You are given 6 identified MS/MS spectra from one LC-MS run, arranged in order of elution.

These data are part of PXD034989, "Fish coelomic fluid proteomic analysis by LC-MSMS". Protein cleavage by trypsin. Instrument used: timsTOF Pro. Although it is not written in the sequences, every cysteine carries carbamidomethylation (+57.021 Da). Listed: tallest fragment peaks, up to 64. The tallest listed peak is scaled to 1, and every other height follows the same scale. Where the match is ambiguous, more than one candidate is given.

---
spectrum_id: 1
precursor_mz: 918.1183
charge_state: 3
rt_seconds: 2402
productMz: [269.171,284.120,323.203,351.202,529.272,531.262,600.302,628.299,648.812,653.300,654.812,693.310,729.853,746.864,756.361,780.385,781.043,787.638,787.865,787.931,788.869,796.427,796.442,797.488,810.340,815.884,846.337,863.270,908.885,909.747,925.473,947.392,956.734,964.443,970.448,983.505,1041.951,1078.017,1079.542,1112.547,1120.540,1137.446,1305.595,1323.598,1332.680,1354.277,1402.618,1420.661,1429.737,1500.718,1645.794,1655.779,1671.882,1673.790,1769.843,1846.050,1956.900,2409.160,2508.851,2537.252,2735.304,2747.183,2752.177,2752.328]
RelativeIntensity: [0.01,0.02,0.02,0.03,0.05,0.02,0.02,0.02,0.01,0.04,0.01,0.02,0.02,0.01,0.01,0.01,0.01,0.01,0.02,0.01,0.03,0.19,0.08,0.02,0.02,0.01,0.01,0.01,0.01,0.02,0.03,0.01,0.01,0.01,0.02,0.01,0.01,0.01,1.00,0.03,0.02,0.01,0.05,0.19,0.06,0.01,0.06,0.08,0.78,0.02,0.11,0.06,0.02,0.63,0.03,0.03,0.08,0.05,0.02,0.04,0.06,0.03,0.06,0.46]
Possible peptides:
* SQGAGINQNHASSAPPGVPGEPVAPGEAR (90%)
PTMs: none | Bonds covered: 12 of 28 | Residues whose order the peaks leave open: S1-Q2, G3-A4, G5-N7, N9-A14, P16-G17, P19-G20, P22-V23, P25-R29
Peak assignments: 284.120 -> PGE internal, 351.202 -> PPGV internal, 529.272 -> y5, 531.262 -> y11-H2O++, 600.302 -> y6, 628.299 -> b7, 653.300 -> b14-H2O++, 756.361 -> b8, 787.865 -> b17++, 796.427 -> y8, 925.473 -> y9, 970.448 -> b21-NH3++, 1079.542 -> y11, 1112.547 -> b24++, 1305.595 -> b14-H2O, 1323.598 -> b14, 1332.680 -> y14, 1402.618 -> b15-H2O, 1420.661 -> b15, 1429.737 -> y15, 1645.794 -> a18, 1655.779 -> b18-H2O, 1673.790 -> b18, 1956.900 -> b21, 2409.160 -> y25, 2537.252 -> y27, 2752.328 -> precursor

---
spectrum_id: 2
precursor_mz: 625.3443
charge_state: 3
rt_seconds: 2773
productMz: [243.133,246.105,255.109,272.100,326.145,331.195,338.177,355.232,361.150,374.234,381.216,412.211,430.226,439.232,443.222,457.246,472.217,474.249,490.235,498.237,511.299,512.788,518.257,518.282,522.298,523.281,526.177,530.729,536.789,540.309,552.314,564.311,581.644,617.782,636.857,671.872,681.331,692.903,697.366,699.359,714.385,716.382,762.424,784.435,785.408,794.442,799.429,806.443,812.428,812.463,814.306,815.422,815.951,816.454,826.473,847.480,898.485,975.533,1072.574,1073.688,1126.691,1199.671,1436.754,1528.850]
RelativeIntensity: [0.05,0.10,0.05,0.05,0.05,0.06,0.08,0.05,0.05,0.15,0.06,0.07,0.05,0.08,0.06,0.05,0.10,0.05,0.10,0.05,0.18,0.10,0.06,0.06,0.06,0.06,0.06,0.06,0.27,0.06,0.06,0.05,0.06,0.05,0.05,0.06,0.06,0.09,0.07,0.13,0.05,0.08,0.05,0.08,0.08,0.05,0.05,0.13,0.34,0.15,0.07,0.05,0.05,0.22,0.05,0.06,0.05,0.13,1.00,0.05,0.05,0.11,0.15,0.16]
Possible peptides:
* LMTGSIAKPYLTSHIGGK (90%)
PTMs: none | Bonds covered: 7 of 17 | Residues whose order the peaks leave open: L1-T3, G4-S5, I6-K8, L11-S13, I15-K18
Peak assignments: 326.145 -> TSH internal, 374.234 -> y4, 439.232 -> LTSH internal, 472.217 -> b5-H2O, 490.235 -> b5, 511.299 -> y5, 523.281 -> b10-NH3++, 536.789 -> y10++, 692.903 -> y13++, 784.435 -> b8-H2O, 794.442 -> y8-H2O, 806.443 -> y16-H2O++, 812.463 -> y8, 975.533 -> y9, 1072.574 -> y10, 1528.850 -> y15

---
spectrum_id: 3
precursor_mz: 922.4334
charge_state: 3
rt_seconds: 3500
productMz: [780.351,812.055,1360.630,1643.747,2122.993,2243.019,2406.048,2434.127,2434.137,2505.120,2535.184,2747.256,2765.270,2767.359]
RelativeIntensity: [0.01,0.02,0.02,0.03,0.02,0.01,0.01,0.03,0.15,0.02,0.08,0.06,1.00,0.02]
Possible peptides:
* TETPDVHLTQPGETHSYYWYVNK (90%)
PTMs: none | Bonds covered: 9 of 22 | Residues whose order the peaks leave open: T1-E2, P4-V6, L8-E13, T14-H15, S16-W19, N22-K23
Peak assignments: 780.351 -> b7, 812.055 -> y20+++, 1360.630 -> y10, 1643.747 -> b15, 2122.993 -> y17, 2243.019 -> b19, 2406.048 -> b20, 2434.137 -> y20, 2505.120 -> b21, 2535.184 -> y21, 2765.270 -> precursor

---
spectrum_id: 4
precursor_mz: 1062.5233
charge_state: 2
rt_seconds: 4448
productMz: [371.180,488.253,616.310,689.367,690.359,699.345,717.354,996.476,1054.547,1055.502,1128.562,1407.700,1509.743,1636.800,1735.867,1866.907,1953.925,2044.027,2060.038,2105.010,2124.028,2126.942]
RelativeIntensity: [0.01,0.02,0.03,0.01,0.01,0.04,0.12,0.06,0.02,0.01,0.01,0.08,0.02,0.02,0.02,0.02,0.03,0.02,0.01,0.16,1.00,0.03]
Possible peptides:
* GISMVQTPNSLGEQFAGM[Oxidation]IK (90%)
PTMs: oxidation on M18 | Bonds covered: 7 of 19 | Residues whose order the peaks leave open: G1-I2, P8-L11, G12-K20
Peak assignments: 371.180 -> b4-H2O, 488.253 -> b5, 616.310 -> b6, 689.367 -> a7, 699.345 -> b7-H2O, 717.354 -> b7, 996.476 -> y9, 1128.562 -> b11, 1407.700 -> y13, 1636.800 -> y15, 1735.867 -> y16, 1866.907 -> y17, 1953.925 -> y18, 2124.028 -> precursor

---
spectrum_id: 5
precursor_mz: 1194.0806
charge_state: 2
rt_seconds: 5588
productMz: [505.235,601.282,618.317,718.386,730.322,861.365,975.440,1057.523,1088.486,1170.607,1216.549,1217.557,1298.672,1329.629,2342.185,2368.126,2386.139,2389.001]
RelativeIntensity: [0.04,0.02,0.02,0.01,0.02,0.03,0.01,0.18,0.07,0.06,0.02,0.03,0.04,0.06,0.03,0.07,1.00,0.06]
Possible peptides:
* GEALTEEMNIQLPENVIDGSAR at M+1 (90%)
PTMs: none | Bonds covered: 8 of 21 | Residues whose order the peaks leave open: G1-E6, N9-I10, P13-V16, D18-R22
Peak assignments: 505.235 -> y5, 601.282 -> b6, 618.317 -> y6, 730.322 -> b7, 861.365 -> b8, 1057.523 -> y10, 1088.486 -> b10, 1170.607 -> y11, 1216.549 -> b11, 1217.557 -> b11 isotope, 1298.672 -> y12, 1329.629 -> b12, 2386.139 -> precursor

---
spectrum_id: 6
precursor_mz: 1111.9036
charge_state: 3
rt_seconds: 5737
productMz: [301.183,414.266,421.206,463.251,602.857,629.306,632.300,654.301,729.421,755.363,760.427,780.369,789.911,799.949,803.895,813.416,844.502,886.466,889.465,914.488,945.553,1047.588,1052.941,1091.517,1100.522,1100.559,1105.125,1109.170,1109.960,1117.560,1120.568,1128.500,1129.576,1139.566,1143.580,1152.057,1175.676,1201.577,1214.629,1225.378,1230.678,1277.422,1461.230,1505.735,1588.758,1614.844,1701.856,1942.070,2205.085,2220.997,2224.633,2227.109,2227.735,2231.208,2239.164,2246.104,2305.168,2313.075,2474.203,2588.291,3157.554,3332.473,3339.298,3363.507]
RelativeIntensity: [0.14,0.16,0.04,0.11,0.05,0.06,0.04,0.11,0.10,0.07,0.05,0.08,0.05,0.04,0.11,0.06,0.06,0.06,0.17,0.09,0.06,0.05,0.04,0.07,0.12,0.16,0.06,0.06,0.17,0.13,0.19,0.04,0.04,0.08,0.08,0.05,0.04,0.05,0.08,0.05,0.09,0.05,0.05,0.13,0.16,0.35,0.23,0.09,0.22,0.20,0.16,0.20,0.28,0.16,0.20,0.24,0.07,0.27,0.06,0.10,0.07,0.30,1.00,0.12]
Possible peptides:
* VVYTPSLEGESTELTLPDTATSVTLSDLLPGK (90%)
PTMs: none | Bonds covered: 11 of 31 | Residues whose order the peaks leave open: V1-T4, P5-L7, G9-E13, T15-L16, P17-A20, S22-L25, S26-L28, P30-K32
Peak assignments: 301.183 -> y3, 414.266 -> y4, 463.251 -> b4, 729.421 -> y7, 760.427 -> b7, 889.465 -> b8, 1214.629 -> y24-NH3++, 1230.678 -> y12, 1505.735 -> b14, 1588.758 -> b15-H2O, 1614.844 -> y16, 1701.856 -> b16-H2O, 1942.070 -> y19, 2205.085 -> b21, 2474.203 -> b24-H2O